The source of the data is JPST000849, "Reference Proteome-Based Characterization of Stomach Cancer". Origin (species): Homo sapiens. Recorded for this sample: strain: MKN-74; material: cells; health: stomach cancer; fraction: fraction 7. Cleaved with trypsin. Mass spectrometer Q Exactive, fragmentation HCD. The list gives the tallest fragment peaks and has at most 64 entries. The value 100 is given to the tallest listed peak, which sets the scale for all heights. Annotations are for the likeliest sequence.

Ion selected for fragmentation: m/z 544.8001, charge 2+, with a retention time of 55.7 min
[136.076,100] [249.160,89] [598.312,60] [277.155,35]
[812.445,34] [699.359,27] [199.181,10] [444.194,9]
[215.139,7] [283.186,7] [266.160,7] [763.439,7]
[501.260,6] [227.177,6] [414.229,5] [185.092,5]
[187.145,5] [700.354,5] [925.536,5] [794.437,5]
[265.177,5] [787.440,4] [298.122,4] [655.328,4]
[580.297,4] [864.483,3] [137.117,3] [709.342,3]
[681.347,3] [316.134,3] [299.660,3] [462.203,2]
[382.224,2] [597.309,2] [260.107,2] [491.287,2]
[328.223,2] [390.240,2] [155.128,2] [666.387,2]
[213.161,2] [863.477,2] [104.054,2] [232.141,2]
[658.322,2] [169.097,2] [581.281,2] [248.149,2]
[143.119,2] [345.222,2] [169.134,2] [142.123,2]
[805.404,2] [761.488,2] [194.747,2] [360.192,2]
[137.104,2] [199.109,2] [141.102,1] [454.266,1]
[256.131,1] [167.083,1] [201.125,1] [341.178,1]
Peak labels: y1 +K[Label:13C(6)15N(2)] at 155.13 | y2 +Q at 283.19 | y3 +M at 414.23 | y4 +S at 501.26 | y5 +P at 598.31 | y5++ at 299.66 | y6 +T at 699.36 | y7 +L at 812.45 | y8 +L at 925.54 | b2 +YL at 277.16 | b3 +L at 390.24 | b4 +T at 491.29 | y1-H2O at 137.12 | y2-H2O at 265.18 | y2-NH3 at 266.16 | y5-H2O at 580.30 | y5-NH3 at 581.28 | y6-H2O at 681.35 | y6-H2O++ at 341.18 | y7-H2O at 794.44 | y8-H2O++ at 454.27 | a2 at 249.16 | internal-PS-H2O at 167.08 | internal-PS at 185.09 | internal-LT-CO at 187.15 | internal-TP at 199.11 | internal-LL-CO at 199.18 | internal-LT at 215.14 | internal-LL at 227.18 | internal-MQ at 260.11 | internal-PSM-H2O at 298.12 | internal-PSM at 316.13 | internal-LLT at 328.22 | internal-PSMQ at 444.19 | M immonium at 104.05 | Y immonium at 136.08
Rank 1: YLLTPSMQK[Label:13C(6)15N(2)] - 0.99
Mods: a heavy SILAC label on K9
Theoretical neutral mass: 1087.5827 Da
Matched intensity: 88%
Source protein: Proteasome assembly chaperone 2 (PSMG2, Q969U7)
Location: 141-149
Stretches of unproven order: none